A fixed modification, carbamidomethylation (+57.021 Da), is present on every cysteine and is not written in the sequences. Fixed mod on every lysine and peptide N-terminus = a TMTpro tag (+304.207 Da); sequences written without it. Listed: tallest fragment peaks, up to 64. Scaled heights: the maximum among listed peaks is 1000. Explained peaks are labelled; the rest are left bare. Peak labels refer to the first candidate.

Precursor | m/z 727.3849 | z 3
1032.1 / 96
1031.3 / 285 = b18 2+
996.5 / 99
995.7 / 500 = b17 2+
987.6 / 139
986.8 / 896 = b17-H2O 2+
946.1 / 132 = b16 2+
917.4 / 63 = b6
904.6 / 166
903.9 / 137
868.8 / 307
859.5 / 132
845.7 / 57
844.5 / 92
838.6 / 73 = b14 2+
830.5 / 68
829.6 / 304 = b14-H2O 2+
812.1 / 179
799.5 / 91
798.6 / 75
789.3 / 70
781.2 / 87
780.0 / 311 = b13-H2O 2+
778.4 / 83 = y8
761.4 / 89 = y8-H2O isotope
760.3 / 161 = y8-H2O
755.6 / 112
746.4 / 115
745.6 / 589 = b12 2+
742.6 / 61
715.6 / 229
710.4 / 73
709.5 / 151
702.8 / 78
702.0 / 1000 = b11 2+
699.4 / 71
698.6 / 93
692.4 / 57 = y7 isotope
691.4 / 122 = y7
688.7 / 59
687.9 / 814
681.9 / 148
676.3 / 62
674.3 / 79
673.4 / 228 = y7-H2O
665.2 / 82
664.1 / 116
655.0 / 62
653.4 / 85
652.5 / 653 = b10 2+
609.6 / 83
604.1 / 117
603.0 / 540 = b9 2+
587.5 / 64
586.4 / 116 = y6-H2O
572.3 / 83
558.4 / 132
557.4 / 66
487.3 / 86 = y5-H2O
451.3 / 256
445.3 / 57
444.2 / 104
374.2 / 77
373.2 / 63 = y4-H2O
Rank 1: EQANAVSEAVVSSVNTVAT
Match probability: 60%
Observed mass: 2179.133 Da

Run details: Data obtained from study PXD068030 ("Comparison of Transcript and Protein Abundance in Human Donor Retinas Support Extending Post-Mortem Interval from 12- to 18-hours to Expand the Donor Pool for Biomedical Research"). The sample is from Homo sapiens. Sample details: material: retina (macular punch inferior to fovea); mixed in multiplex: post-mortem interval 12 h and 18 h, 7 donors; fraction: high pH fraction 23% acetonitrile. Proteolysis: trypsin. The instrument was Orbitrap Eclipse, and the fragmentation method was CID. Expect fragment mass errors of up to 0.5 m/z.